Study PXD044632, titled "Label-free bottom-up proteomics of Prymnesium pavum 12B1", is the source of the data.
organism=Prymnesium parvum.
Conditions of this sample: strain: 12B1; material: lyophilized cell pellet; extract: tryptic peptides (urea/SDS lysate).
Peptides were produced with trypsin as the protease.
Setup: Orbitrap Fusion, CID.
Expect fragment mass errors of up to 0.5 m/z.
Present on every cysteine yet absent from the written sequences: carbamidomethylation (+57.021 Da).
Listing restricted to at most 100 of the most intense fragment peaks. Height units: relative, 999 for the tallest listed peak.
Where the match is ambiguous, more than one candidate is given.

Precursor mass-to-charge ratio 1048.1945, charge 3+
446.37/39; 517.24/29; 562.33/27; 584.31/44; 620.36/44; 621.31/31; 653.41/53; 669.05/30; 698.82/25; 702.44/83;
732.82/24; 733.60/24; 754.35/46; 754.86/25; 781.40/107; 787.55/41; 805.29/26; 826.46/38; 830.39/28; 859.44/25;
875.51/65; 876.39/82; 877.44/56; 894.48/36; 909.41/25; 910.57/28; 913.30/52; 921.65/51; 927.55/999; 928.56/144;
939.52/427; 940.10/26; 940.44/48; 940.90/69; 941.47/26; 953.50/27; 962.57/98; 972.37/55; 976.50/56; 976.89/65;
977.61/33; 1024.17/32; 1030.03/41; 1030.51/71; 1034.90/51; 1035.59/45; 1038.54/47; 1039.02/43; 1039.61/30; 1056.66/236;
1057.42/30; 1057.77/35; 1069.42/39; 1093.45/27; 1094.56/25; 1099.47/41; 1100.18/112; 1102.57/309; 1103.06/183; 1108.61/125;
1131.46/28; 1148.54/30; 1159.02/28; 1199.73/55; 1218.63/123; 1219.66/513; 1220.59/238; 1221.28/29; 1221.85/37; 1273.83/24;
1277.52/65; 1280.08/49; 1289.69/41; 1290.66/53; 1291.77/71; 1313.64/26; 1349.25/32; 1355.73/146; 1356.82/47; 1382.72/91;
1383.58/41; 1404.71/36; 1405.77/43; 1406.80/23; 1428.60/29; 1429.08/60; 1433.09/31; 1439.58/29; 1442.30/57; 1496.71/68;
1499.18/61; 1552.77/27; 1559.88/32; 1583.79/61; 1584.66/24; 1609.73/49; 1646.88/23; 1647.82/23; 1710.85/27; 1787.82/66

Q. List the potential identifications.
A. {"GTKPTVNQLPYGVGFSNYYEPQGGAASVLK": "very high"}

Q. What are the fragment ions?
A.
mz,ion
927.55,y10
1219.66,y12
939.52,b9
1102.57,y21^2+
1220.59,y12 13C
1056.66,y11
1355.73,b13
928.56,y10 13C
1108.61,b20^2+
962.57,b18^2+
1382.72,y13
702.44,y8
1496.71,y14
1787.82,y17
1583.79,y15
1442.30,b28^2+
1199.73,b11
1038.54,y11-H2O
1356.82,b13 13C
584.31,b6
1383.58,y13 13C
446.37,y4
826.46,b8
894.48,y17^2+
1559.88,b15
1349.25,b26^2+
1221.28,b22^2+
910.57,y10-NH3
1313.64,b25^2+
1584.66,y15 13C
1647.82,b16 13C
1646.88,b16

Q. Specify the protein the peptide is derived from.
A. NADP-dependent oxidoreductase domain-containing protein (AB1Y20_007645, A0AB34IWQ3), residues 209 to 238.

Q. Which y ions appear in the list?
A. y4, y8, y10, y11, y12, y13, y14, y15, y17 and y21.